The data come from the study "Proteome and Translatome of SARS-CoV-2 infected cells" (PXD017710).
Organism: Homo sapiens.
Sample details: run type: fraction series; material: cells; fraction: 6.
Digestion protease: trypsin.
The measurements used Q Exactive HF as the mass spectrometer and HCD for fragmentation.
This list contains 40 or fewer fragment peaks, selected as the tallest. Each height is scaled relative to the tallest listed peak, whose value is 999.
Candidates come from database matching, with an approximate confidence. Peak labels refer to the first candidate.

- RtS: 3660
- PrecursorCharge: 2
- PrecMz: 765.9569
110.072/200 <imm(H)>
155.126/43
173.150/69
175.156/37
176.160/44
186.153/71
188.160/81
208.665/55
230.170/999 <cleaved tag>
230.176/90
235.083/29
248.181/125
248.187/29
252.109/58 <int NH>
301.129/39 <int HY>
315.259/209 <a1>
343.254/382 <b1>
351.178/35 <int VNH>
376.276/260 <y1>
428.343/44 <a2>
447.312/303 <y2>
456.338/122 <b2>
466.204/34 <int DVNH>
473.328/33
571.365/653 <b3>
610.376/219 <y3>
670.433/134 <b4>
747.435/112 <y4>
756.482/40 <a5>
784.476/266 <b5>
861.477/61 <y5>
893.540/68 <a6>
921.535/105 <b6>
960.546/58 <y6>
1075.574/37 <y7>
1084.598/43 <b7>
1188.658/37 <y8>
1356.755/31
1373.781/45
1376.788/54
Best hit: [TMT6plex]-LIDVNHYAK[TMT6plex] - high, 99%
PTMs: a TMT 6/10/11-plex tag on the N-terminus and a TMT 6/10/11-plex tag on K9
Chemical formula: C65[13C]8H117N15[15N]2O18
Calculated mass: 1529.8972 Da
Precursor mass error: +1.4 ppm
Backbone bonds with an ion: 8 of 8
Source protein: Spectrin alpha chain, non-erythrocytic 1 (SPTAN1, Q13813)
Location: 638-646
Protein's organism: Homo sapiens